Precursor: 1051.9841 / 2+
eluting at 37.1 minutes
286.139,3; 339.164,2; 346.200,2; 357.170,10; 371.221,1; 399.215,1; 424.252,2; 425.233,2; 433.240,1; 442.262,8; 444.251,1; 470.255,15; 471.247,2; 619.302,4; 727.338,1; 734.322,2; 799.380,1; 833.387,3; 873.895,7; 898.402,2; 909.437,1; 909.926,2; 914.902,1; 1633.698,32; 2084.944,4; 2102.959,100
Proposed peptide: GDIALPC(+57.02)ATQNEVDGESAQK
Est. probability: 90%
Other possibilities: -
Molecular formula: C85H139N25O35S | Theoretical neutral mass: 2101.9586 Da | Mass error: -2.4 ppm | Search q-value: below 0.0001 | Measured neutral mass: 2101.954 Da | Residues whose order the peaks leave open: G1-I3, P6-C7, A8-E12, G15-E16, A18-K20
Assigned peaks:
b3	286.139
b4-H2O	339.164
y3	346.200
b4	357.170
y4	433.240
a5	442.262
b5	470.255
y6	619.302
b7	727.338
y7	734.322
y8	833.387
y16²⁺	873.895
y17²⁺	909.437
y15	1633.698
prec	2102.959

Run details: Proteins were proteolysed with trypsin.